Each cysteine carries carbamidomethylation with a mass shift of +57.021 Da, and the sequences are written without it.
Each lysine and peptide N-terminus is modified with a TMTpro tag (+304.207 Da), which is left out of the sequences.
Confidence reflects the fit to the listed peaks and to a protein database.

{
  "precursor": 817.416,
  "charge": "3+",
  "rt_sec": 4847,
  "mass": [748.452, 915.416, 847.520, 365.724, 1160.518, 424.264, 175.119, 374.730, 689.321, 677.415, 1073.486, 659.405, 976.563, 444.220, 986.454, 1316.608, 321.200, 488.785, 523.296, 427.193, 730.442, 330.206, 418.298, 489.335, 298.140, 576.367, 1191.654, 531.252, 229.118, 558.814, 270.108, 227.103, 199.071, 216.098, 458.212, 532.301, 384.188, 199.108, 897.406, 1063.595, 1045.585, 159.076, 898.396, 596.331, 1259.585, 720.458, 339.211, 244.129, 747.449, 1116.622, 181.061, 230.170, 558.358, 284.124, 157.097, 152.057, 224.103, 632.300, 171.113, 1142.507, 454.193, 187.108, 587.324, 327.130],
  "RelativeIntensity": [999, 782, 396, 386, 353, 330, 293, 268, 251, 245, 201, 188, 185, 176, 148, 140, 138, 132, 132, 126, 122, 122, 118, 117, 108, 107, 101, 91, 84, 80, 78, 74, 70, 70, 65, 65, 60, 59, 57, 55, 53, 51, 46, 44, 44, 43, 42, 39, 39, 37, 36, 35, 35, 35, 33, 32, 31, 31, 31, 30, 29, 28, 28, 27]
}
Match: LASTAVESAGVSSAPEGTSPGDR
Reliability: 99%
Elemental formula: C95[13C]7H169N27[15N]2O40 | Calculated monoisotopic mass: 2449.2257 Da | Explained intensity: 75% | From protein: Coiled-coil domain-containing protein 8 (CCDC8, Q9H0W5) | Species: Homo sapiens | Stretches of unproven order: P15-E16, P20-D22
Annotated peaks:
748.452	b5
915.416	y9
847.520	b6
1160.518	y12
175.119	y1
689.321	y7
677.415	b4
1073.486	y11
659.405	b4-H2O
976.563	b7
444.220	y4
986.454	y10
1316.608	y14
427.193	y4-NH3
730.442	b5-H2O
418.298	b1
489.335	b2
298.140	internal-APE
576.367	b3
1191.654	b10
531.252	y5
229.118	internal-VE
270.108	internal-PGD
227.103	internal-PE
216.098	internal-SAG
458.212	y9++
199.108	internal-PE-CO
897.406	y9-H2O
1063.595	b8
1045.585	b8-H2O
159.076	internal-AS
898.396	y9-NH3
1259.585	y13
720.458	a5
244.129	internal-GVS
1116.622	b9-H2O
558.358	b3-H2O
284.124	internal-PEG
157.097	internal-GV
632.300	y6
171.113	internal-AV
1142.507	y12-H2O
187.108	internal-VS

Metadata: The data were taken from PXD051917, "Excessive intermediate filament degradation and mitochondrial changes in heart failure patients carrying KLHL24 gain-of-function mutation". Material from Homo sapiens was analysed. Enzyme: trypsin. Spectra were acquired by HCD fragmentation; the instrument was Orbitrap Exploris 480.